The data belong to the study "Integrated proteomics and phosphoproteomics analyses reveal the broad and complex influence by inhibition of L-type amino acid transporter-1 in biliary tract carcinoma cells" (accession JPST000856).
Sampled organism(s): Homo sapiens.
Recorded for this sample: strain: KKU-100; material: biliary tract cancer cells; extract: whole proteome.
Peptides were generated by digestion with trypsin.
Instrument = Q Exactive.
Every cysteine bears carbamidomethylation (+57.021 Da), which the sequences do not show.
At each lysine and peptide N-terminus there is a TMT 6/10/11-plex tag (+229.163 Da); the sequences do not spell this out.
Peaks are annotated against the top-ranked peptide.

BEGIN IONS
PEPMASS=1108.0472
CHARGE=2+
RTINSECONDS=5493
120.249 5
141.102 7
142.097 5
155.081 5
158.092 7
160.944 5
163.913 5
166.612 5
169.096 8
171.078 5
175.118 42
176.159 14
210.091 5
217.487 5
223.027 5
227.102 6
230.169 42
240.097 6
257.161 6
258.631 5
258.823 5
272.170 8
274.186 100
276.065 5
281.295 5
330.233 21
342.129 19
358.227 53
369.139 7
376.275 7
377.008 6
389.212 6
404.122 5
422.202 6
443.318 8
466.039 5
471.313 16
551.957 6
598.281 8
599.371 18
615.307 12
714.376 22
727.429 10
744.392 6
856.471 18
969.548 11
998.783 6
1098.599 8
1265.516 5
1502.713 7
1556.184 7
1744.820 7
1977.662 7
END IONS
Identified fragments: 175.118 -> y1 +R; 274.186 -> y2 +V; 389.212 -> y3 +D; 615.307 -> y5 +PE; 714.376 -> y6 +V; 358.227 -> b1 +Q; 471.313 -> b2 +I; 599.371 -> b3 +Q; 727.429 -> b4 +Q; 856.471 -> b5 +E; 969.548 -> b6 +L; 1098.599 -> b7 +E; 158.092 -> y1-NH3; 257.161 -> y2-NH3; 598.281 -> y5-NH3; 330.233 -> a1; 443.318 -> a2; 227.102 -> int. PE; 276.065 -> int. CD; 342.129 -> int. PED; 404.122 -> int. QCD; 230.169 -> tag ion
Ranked matches:
1. QIQQELEQCDVPEDVR 0.99
Chemical formula: C89[13C]4H152N25[15N]O34S; Calculated mass: 2214.0790 Da; Precursor mass error: +0.4 ppm; Matched intensity: 70%; Organism: Homo sapiens; Observed mass: 2214.080 Da; Order taken from the database: Q8-D10, P12-E13